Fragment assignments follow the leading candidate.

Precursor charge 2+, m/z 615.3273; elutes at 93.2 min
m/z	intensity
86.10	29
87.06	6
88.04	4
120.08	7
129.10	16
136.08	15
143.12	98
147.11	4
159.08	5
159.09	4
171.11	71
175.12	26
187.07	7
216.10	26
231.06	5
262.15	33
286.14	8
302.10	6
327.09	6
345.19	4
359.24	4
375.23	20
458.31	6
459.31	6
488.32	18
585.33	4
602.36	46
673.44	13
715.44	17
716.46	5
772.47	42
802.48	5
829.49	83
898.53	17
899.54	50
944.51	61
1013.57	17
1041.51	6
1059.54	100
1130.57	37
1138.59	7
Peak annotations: 175.12 y1 +R; 262.15 y2 +S; 375.23 y3 +I; 488.32 y4 +L; 602.36 y5 +N; 715.44 y6 +L; 772.47 y7 +G; 829.49 y8 +G; 944.51 y9 +D; 1059.54 y10 +D; 1130.57 y11 +A; 171.11 b2 +VA; 286.14 b3 +D; 585.33 y5-NH3; 143.12 a2; 159.08 internal-AD-CO; 187.07 internal-AD; 231.06 internal-DD; 302.10 internal-ADD; 86.10 imm(L/I); 87.06 imm(N); 88.04 imm(D)
Call: VADDGGLNLISR (0.99)
Theoretical neutral mass: 1228.6412 Da
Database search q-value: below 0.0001
Protein: Nucleolar pre-ribosomal-associated protein 1 (URB1, P34241)
Residues: 1668-1679
Organism: Saccharomyces cerevisiae
Observed mass: 1228.640 Da

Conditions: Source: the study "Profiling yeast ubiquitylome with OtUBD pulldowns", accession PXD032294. Organism of origin: Saccharomyces cerevisiae. Sample conditions: material: whole cell lysate, affinity pulldown eluate; medium: YPD; time: mid-exponential phase. The proteins underwent trypsin digestion. Measured on Q Exactive.